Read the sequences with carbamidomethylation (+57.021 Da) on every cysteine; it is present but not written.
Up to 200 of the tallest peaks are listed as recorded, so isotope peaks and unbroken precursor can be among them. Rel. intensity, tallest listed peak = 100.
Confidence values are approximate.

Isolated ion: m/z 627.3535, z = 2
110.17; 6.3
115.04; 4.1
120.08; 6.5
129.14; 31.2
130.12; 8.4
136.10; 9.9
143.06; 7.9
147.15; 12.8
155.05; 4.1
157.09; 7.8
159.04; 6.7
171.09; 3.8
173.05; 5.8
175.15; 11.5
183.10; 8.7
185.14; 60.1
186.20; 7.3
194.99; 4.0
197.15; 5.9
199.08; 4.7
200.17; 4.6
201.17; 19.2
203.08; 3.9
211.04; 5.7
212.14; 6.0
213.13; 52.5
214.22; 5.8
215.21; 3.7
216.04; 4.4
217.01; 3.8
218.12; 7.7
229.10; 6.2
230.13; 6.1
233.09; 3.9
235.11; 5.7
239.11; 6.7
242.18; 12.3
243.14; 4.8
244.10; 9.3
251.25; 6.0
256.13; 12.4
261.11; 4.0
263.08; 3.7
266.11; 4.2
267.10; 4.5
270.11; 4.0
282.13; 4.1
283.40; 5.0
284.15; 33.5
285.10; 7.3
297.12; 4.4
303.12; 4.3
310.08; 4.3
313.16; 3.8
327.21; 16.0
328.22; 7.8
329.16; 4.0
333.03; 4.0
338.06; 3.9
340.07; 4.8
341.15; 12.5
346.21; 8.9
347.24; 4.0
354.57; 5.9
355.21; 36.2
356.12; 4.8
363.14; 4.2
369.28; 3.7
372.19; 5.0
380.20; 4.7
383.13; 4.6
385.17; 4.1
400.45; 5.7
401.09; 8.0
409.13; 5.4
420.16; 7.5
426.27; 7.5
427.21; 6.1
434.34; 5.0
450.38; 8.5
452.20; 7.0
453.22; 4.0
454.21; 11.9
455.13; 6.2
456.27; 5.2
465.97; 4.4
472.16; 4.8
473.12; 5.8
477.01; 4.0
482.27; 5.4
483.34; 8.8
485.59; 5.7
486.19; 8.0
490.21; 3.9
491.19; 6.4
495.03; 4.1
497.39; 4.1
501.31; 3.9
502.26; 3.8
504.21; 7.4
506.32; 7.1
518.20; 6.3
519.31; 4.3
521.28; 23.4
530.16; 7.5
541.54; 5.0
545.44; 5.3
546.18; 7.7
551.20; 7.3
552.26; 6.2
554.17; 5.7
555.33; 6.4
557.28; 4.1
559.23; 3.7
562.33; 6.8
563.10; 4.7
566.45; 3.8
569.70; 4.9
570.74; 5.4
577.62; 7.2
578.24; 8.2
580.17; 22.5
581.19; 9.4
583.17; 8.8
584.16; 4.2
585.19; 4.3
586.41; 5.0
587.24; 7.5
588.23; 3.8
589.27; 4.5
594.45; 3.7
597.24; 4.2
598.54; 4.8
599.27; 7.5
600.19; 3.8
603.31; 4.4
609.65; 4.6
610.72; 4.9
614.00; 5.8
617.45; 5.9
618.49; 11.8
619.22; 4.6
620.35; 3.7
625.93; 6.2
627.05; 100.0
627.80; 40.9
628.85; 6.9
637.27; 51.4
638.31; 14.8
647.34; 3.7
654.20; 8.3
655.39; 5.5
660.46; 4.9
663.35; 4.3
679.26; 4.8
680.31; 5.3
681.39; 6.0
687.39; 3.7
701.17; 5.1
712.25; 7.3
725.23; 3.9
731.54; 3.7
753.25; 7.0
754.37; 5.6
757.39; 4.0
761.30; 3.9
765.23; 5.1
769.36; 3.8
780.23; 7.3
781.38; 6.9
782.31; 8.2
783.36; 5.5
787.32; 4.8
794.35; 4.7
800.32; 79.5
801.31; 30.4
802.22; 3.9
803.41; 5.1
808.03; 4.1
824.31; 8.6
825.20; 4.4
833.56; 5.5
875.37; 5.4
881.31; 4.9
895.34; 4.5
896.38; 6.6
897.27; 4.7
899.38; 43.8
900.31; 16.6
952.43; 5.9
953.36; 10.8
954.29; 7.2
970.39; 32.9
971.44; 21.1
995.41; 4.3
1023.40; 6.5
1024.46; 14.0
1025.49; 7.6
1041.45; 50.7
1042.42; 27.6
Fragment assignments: 136.10 [Y immonium], 147.15 [y(1)], 185.14 [a(2)], 213.13 [b(2)], 218.12 [y(2)], 256.13 [a(3)], 266.11 [b(3)-18], 284.15 [b(3)], 327.21 [a(4)], 346.21 [y(3)], 355.21 [b(4)], 356.12 [b(4) 13C], 426.27 [a(5)], 450.38 [y(8)^2], 454.21 [b(5)], 483.34 [y(4)], 521.28 [y(10)^2], 580.17 [y(5)], 581.19 [y(5) 13C], 599.27 [b(6)-18], 600.19 [b(6)-18 13C], 618.49 [precursor-18^2], 637.27 [y(6)], 638.31 [y(6) 13C], 800.32 [y(7)], 801.31 [y(7) 13C], 899.38 [y(8)], 900.31 [y(8) 13C], 970.39 [y(9)], 971.44 [y(9) 13C], 1024.46 [y(10)-17], 1025.49 [y(10)-17 13C], 1041.45 [y(10)], 1042.42 [y(10) 13C]
Interpretation: VLAAVYGPHQAK, probability 99%
Formula: C58H92N16O15 | Error: -0.3 ppm | Explained intensity: 41% | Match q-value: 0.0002 | Protein's organism: Drosophila melanogaster | Order taken from the database: V1-L2

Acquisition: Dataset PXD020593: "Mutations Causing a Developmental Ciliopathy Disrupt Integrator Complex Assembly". Species in the dataset: Drosophila melanogaster and Homo sapiens. enzyme=trypsin. Spectrometer: Orbitrap Fusion. The fragment scans are low resolution (about ±0.5 m/z).